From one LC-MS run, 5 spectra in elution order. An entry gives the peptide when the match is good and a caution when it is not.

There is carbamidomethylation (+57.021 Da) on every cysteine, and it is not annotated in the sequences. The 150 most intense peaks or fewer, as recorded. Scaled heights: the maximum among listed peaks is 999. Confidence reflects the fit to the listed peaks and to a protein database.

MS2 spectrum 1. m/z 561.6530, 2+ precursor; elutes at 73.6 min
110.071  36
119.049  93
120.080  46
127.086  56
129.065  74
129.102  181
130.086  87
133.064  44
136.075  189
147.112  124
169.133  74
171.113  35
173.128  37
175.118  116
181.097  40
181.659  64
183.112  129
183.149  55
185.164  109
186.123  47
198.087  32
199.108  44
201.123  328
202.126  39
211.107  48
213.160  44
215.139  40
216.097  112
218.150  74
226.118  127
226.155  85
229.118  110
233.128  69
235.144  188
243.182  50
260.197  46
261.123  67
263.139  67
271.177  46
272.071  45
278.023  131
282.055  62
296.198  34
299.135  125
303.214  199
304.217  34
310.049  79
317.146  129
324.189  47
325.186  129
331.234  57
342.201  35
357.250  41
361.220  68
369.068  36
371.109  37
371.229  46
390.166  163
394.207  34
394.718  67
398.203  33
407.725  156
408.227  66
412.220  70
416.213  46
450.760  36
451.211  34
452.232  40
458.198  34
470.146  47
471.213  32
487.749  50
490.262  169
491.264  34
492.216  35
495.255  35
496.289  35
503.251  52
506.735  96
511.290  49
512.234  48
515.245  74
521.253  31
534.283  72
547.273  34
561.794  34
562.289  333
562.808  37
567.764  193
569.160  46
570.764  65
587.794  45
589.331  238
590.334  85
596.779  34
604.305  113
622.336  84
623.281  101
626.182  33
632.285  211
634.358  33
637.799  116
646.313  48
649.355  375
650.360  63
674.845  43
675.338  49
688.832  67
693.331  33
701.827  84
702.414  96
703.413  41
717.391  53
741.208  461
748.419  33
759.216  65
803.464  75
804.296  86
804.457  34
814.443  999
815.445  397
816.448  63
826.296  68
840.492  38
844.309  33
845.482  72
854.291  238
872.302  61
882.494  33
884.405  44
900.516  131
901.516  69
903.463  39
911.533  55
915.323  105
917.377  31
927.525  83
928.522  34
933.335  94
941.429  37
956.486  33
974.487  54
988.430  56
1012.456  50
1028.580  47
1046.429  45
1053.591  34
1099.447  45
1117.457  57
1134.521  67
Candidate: no peptide assigned
Some peaks fit a peptide that may have been co-isolated: EVIVTNTLPIGEDKR/3 at m/z 561.98, with y1 175.12, b2 229.12, y2 303.21, b3 342.20, y5 604.31, y6 717.39, y7 814.44, y8 927.53, y9 1028.58

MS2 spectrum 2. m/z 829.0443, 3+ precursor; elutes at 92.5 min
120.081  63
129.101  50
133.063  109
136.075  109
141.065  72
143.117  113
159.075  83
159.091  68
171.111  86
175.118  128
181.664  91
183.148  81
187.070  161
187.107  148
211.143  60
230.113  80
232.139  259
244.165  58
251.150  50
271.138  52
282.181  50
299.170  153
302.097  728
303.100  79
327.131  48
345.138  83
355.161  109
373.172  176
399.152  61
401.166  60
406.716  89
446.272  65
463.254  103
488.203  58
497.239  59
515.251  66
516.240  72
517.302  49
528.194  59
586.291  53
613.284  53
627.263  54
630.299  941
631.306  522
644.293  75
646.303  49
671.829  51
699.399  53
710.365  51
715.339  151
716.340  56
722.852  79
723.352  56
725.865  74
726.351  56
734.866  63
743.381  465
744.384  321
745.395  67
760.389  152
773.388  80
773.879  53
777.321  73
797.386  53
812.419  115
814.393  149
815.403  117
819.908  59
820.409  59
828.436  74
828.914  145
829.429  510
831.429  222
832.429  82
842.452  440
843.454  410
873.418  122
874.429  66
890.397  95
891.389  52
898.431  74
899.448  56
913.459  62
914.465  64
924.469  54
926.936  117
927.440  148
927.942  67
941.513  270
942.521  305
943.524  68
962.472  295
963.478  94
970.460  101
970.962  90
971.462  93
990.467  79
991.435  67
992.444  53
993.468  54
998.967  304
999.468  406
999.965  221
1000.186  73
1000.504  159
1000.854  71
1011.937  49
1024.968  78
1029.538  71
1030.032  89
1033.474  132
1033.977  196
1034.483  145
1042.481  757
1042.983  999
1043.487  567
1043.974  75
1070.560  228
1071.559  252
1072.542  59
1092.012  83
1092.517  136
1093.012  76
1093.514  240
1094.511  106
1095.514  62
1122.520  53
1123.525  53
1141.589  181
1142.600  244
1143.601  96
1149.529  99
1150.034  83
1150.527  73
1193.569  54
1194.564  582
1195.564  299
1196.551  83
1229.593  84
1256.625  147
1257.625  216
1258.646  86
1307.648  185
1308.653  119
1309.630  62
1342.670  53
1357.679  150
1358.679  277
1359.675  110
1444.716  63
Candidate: no peptide assigned
Some peaks fit a peptide that may have been co-isolated: AVQTDAEVVLPWDGR/2 at m/z 828.42, with b2 171.11, y1 175.12, y2 232.14, b3 299.17, y5 630.30, y6 743.38, b8 814.39, y7 842.45, b9 913.46, y9 1070.56, y11 1256.63, y12 1357.68

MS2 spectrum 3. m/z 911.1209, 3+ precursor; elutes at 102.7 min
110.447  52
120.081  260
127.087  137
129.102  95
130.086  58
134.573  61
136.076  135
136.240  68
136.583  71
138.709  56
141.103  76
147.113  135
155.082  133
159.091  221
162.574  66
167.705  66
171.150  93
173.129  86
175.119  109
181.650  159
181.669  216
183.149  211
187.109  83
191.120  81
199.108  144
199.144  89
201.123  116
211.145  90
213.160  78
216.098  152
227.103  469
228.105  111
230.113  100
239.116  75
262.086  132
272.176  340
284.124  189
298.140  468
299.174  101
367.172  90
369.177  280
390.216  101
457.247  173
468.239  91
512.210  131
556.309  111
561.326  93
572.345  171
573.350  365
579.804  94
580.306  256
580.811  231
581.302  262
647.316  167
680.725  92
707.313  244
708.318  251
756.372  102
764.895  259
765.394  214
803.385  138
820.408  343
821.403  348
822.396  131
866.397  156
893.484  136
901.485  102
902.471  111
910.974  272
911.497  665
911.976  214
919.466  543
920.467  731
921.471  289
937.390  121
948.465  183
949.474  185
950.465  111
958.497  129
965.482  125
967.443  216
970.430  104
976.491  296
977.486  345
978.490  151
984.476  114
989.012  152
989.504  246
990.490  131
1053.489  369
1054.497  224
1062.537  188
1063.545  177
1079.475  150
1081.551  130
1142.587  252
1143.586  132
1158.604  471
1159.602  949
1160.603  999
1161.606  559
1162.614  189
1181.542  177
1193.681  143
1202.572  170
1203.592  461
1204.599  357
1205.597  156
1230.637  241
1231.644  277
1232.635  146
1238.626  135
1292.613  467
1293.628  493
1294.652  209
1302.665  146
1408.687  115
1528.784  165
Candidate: no confident match
Some peaks fit a peptide that may have been co-isolated: THGAGPADLVGPEPEAAPLEQMGLGWK/3 at m/z 910.12, with y1 147.11, b2 239.12, b4 367.17, y3 390.22, b8 707.31, b10 919.47, y8 948.47, b11 976.49, y10 1158.60, b13 1202.57

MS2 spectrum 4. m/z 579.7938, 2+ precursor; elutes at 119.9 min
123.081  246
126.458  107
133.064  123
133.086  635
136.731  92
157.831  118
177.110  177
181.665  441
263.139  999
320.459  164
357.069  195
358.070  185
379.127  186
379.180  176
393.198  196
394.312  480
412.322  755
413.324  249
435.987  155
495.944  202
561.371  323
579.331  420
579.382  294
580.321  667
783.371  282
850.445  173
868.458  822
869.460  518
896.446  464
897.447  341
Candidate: YVESLSAYAR
Probability: 40%
Alternatives: something else 60%
Fragment annotation:
b2: 263.14
y8: 896.45
y8 iso1: 897.45

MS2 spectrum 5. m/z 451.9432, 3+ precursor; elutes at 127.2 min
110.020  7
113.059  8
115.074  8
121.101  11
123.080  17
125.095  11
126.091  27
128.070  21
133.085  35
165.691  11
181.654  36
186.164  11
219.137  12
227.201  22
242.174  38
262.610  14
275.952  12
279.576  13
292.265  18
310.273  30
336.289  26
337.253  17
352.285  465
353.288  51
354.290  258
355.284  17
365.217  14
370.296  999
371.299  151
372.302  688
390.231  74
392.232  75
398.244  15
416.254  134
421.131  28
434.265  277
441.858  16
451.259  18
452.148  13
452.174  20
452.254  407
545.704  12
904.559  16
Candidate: no reliable match

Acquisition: The sample was taken from Mycobacterium tuberculosis H37Rv. Cultures induced with anhydrotetracycline 36 h, labelled with azidohomoalanine 12 h; newly synthesized proteins captured on alkyne click-chemistry resin, on-column trypsin digestion; label-free LC-MS/MS on Orbitrap Eclipse. Digestion of the proteins employed trypsin. Note that the instrument was Orbitrap Eclipse.